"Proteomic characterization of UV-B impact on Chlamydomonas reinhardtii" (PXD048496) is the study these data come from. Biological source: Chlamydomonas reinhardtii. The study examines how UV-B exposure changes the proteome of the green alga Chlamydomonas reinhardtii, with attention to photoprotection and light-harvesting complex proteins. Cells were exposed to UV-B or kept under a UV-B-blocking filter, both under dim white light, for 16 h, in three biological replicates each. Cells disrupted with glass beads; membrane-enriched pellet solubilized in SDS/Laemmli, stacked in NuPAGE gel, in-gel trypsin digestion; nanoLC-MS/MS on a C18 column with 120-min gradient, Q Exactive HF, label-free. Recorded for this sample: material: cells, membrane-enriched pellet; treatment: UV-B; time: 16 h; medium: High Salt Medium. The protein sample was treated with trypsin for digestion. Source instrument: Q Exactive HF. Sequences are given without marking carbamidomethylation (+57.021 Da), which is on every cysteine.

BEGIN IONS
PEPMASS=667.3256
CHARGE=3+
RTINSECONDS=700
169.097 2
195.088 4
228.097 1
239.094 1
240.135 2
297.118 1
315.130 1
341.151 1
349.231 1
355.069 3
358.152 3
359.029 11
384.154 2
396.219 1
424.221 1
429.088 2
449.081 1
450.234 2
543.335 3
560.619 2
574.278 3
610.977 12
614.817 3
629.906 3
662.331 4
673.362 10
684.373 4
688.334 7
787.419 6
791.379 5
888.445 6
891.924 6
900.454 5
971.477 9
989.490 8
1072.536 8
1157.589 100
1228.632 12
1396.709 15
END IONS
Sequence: ASSSSPSPAAPATTVTHTSSR (prob. 0.90)
Modified residues: none
Calculated monoisotopic mass: 1998.9607 Da
Precursor mass error: -2.8 ppm
Matched intensity: 64%
Bond coverage: 8 of 20
Protein match: Photolyase/cryptochrome alpha/beta domain-containing protein (CHLRE_13g586350v5, A0A2K3D0R8)
Residues: 80-100
Peak identities: PA internal (169.097); b3-H2O (228.097); PAA internal (240.135); b4-H2O (315.130); PSPAA internal (424.221); y4 (450.234); y12²⁺ (614.817); y6 (688.334); y7 (787.419); y8 (888.445); y9-H2O (971.477); y9 (989.490); y11 (1157.589); y12 (1228.632); y14 (1396.709)